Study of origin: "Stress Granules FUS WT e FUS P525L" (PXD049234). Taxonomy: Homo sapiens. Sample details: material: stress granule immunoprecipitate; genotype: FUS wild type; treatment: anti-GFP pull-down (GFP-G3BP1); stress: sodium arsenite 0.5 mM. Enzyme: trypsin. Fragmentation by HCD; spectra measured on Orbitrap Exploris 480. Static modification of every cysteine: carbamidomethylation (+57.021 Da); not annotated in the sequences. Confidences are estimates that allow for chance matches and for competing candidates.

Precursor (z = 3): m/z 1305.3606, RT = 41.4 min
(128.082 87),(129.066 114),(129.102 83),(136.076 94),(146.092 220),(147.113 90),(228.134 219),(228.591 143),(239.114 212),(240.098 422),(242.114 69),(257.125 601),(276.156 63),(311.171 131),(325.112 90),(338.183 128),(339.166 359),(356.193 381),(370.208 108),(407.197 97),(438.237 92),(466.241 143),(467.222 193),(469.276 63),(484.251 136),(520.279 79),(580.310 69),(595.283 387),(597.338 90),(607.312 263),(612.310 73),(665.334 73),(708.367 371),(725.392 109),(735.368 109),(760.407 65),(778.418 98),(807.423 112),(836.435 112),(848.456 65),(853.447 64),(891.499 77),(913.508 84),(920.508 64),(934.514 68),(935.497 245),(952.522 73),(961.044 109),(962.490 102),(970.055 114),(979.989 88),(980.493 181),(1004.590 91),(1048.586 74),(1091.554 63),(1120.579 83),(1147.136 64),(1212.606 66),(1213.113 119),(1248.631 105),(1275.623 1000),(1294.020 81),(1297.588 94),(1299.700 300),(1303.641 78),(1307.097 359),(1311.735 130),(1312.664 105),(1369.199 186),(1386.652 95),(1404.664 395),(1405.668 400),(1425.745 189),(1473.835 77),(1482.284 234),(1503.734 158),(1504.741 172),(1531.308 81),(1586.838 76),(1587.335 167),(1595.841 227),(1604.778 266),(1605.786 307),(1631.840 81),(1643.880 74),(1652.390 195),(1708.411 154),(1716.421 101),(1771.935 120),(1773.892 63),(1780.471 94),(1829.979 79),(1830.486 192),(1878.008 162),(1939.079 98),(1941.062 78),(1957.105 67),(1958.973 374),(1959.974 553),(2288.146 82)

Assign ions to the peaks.
147.113 y1, 276.156 y2, 407.197 y3, 520.279 y4, 607.312 y5, 735.368 y6, 848.456 y7, 962.490 y8, 1275.623 y11, 1404.664 y12, 1503.734 y13, 1604.778 y14, 1958.973 y18, 979.989 y18++, 1212.606 y23++, 1531.308 y29++, 257.125 b2, 356.193 b3, 484.251 b4, 612.310 b5, 725.392 b6, 853.447 b7, 952.522 b8, 129.102 y1-H2O, 1386.652 y12-H2O, 1303.641 y25-NH3++, 1586.838 y30-NH3++, 239.114 b2-H2O, 240.098 b2-NH3, 338.183 b3-H2O, 339.166 b3-NH3, 466.241 b4-H2O, 467.222 b4-NH3, 595.283 b5-NH3, 708.367 b6-NH3, 836.435 b7-NH3, 934.514 b8-H2O, 935.497 b8-NH3, 1048.586 b9-NH3, 1473.835 b13-NH3, 913.508 b17-NH3++, 1939.079 b18-NH3, 1147.136 b22-NH3++, 1299.700 p-NH3+++, 228.134 QV internal, 242.114 PGS internal, 370.208 QQL internal, 469.276 VQQL internal, 980.493 y18++ iso1, 1213.113 y23++ iso1, 1405.668 y12 iso1, 1504.741 y13 iso1, 1587.335 y30-NH3++ iso1, 1605.786 y14 iso1, 1959.974 y18 iso1

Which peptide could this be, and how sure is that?
QQVQQLQVLLLQAHGGTLPGSITVEPSENLQSLMEK
Probability: 0.99
Also possible: none found

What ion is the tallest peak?
The m/z 1275.623 peak is y11, meaning the last 11 residues (PSENLQSLMEK), charge 1+.